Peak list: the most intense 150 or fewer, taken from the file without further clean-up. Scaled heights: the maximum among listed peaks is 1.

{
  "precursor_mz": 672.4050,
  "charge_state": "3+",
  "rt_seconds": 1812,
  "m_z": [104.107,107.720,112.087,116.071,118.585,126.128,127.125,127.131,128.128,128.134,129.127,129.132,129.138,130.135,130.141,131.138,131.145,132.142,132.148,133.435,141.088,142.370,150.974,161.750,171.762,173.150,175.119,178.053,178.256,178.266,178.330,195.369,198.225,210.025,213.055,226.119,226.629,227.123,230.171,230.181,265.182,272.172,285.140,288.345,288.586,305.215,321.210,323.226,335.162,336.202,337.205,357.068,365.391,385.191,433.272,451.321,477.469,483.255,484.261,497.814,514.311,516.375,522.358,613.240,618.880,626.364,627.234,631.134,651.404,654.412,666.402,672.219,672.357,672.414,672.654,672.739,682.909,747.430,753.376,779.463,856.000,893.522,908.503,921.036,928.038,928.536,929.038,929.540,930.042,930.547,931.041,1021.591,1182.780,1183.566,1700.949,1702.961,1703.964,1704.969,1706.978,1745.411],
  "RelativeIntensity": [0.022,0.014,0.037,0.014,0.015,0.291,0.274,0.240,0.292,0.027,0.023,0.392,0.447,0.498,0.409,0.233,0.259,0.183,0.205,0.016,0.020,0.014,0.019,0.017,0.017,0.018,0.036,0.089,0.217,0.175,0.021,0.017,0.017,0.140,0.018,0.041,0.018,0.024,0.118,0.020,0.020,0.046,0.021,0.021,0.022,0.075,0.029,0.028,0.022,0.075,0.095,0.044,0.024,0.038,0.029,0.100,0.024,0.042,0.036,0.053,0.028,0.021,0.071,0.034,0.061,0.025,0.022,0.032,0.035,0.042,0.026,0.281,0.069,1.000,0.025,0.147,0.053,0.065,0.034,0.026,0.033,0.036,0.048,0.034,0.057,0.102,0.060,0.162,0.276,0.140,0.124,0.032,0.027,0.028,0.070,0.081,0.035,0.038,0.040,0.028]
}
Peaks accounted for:
451.321: y1 +K[TMTpro]
522.358: y2 +A
651.404: y3 +E
779.463: y4 +Q
908.503: y5 +E
1021.591: y6 +L
433.272: b1 +[TMTpro]-Q
497.814: b3(2+) +K[TMTpro]E
618.880: b5(2+) +LE
682.909: b6(2+) +Q
747.430: b7(2+) +E
666.402: parent-18(3+)
305.215: tag ion
126.128: reporter
127.125: reporter
127.131: reporter
128.128: reporter
128.134: reporter
129.127: reporter
129.132: reporter
129.138: reporter
130.135: reporter
130.141: reporter
131.138: reporter
131.145: reporter
132.142: reporter
132.148: reporter
First choice: [TMTpro]-QK[TMTpro]ELEQEAK[TMTpro] (confidence 99%)
Chemical formula: C70[13C]21H154N16[15N]6O27; Precursor error: +2.5 ppm; Matched intensity: 48%; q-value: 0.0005; Organism: Mus musculus; Precursor neutral mass: 2014.193 Da; Residues the ladder does not order: K2-E3

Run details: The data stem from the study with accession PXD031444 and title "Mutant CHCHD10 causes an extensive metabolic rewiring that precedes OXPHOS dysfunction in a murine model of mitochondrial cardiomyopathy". The sample was sourced from Mus musculus. The sample: material: heart. Protease used: trypsin. Spectra from Orbitrap Fusion Lumos, fragmentation method HCD.